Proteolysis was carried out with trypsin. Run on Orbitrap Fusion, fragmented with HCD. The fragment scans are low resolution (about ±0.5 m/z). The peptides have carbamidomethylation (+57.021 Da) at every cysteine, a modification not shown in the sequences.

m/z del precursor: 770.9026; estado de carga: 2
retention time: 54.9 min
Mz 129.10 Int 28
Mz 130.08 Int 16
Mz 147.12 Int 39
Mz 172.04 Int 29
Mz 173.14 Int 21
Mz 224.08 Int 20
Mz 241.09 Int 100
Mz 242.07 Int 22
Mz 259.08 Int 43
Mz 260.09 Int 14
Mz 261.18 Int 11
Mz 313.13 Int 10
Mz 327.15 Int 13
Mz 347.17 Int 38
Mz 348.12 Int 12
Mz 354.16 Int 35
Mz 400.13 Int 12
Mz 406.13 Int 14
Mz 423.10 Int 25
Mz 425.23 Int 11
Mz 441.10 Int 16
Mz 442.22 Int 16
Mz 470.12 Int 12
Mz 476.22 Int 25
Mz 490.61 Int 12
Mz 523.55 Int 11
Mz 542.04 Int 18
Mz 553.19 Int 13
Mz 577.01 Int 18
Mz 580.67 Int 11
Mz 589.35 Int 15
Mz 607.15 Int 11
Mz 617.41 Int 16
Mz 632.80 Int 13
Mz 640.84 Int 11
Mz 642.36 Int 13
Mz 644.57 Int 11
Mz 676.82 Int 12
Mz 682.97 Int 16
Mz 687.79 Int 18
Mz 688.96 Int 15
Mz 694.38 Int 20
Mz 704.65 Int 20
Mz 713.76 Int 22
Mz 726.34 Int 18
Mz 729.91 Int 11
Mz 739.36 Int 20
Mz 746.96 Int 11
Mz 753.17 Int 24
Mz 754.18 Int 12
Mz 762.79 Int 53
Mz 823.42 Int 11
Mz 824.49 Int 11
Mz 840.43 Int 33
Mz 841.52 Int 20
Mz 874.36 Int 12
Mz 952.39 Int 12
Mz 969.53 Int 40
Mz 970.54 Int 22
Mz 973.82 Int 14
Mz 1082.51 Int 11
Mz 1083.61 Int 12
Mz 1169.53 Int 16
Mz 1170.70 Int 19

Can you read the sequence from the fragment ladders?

The precursor has m/z 770.9026 and charge 2+, which gives a neutral mass of 1539.791 Da.

y-ion series, C-terminus onward, starting at 19.018 (water plus a proton):
y1 147.12: +128.10 = K/Q
y3 347.17: +200.05 = tentatively A + E, or L/I + S, or T + V, order unknown
y4 476.22: +129.05 = E
y5 589.35: +113.13 = L/I
y6 726.34: +136.99 = H
y7 840.43: +114.09 = N
y8 969.53: +129.10 = E
y9 1082.51: +112.98 = L/I
y10 1169.53: +87.02 = S
Between the last y ion and the whole peptide (MH+): 371.27 = residues not identified by this step

b ladder as read from the N-terminus, with a proton (1.007) as the base:
b2 172.04: +171.03 = tentatively G + N, order unknown
b3 259.08: +87.04 = S
b? 952.39: +693.31 = residues not identified by this step

Joining the ladders at b 259.08 and y 1169.53: 113.20 = L/I

Together the steps give [gap 171.03]SLSLENHLE[gap 200.05](K/Q), with each open stretch written as its mass. Read L as L or I.

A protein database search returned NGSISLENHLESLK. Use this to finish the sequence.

NG weighs 171.064, for the gap of 171.03.
SL weighs 200.116, for the gap of 200.05.
Whole peptide: calculated 1539.789 Da, measured 1539.791.

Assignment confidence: confident
Fragment annotation: y1-H2O+ at 129.10 | y1+ at 147.12 | b2+ at 172.04 | b3-H2O+ at 241.09 | b3+ at 259.08 | y3+ at 347.17 | b4-H2O+ at 354.16 | b5-H2O+ at 441.10 | b5-NH3+ at 442.22 | y4+ at 476.22 | y5+ at 589.35 | y6+ at 726.34 | precursor-NH3++ at 762.79 | y7-NH3+ at 823.42 | y7+ at 840.43 | y7+ 13C at 841.52 | b9+ at 952.39 | y8+ at 969.53 | y8+ 13C at 970.54 | y9+ at 1082.51 | y10+ at 1169.53